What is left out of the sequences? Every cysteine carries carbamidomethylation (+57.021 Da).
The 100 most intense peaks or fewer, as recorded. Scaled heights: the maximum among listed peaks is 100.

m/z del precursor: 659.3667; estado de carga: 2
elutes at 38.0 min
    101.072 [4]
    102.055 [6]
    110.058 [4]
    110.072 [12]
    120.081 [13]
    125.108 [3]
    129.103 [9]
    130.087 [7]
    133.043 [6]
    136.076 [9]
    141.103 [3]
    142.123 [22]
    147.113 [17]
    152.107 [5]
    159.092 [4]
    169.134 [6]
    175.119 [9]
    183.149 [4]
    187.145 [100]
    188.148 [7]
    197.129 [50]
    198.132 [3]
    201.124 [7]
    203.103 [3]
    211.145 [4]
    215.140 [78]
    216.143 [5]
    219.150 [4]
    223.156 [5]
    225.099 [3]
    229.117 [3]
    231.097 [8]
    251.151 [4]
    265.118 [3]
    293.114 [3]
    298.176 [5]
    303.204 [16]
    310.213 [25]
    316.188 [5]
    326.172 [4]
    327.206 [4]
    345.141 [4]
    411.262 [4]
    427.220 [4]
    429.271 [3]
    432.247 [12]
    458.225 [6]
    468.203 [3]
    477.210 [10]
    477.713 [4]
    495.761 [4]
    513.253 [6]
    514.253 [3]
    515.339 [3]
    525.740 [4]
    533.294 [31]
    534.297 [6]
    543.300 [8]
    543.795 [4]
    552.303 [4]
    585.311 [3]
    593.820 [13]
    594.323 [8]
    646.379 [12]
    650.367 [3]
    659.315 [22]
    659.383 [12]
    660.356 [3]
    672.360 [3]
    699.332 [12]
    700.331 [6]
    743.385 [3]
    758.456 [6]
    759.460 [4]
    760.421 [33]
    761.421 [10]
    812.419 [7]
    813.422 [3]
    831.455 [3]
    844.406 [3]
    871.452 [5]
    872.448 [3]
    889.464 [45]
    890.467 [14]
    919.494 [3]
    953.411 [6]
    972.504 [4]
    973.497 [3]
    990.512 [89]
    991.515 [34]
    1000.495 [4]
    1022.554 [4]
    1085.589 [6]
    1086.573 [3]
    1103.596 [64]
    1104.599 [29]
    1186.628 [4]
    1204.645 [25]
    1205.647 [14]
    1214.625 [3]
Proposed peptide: ITLTENITEGVK
Probability: 99%
Other candidates: none found
Molecular formula: C57H100N14O21; Calculated monoisotopic mass: 1316.7187 Da; Mass error: +0.1 ppm; Intensity explained: 74%; Cleavages seen: 10 of 11; Organism: Photorhabdus laumondii; Precursor neutral mass: 1316.719 Da
Identified fragments: 147.113 y(1), 303.204 y(3), 432.247 y(4), 533.294 y(5), 646.379 y(6), 760.421 y(7), 889.464 y(8), 990.512 y(9), 495.761 y(9) 2+, 1103.596 y(10), 552.303 y(10) 2+, 1204.645 y(11), 215.140 b(2), 429.271 b(4), 672.360 b(6), 129.103 y(1)-H2O, 130.087 y(1)-NH3, 871.452 y(8)-H2O, 972.504 y(9)-H2O, 1085.589 y(10)-H2O, 1086.573 y(10)-NH3, 543.300 y(10)-H2O 2+, 1186.628 y(11)-H2O, 593.820 y(11)-H2O 2+, 197.129 b(2)-H2O, 310.213 b(3)-H2O, 411.262 b(4)-H2O, 187.145 a(2), 650.367 precursor-H2O 2+, 203.103 int TE-CO, 231.097 int TE, 298.176 int TLT-H2O, 316.188 int TLT, 345.141 int TEN, 458.225 int LTEN, 102.055 imm. E, 188.148 a(2) isotope, 198.132 b(2)-H2O isotope, 216.143 b(2) isotope, 534.297 y(5) isotope, 543.795 y(10)-H2O 2+ isotope, 594.323 y(11)-H2O 2+ isotope, 761.421 y(7) isotope, 872.448 y(8)-H2O isotope, 890.467 y(8) isotope, 973.497 y(9)-H2O isotope, 991.515 y(9) isotope, 1104.599 y(10) isotope, 1205.647 y(11) isotope

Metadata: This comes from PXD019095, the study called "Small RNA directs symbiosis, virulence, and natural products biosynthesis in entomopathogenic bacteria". The sample was taken from Photorhabdus laumondii. Proteins were digested with trypsin. Recorded on Q Exactive.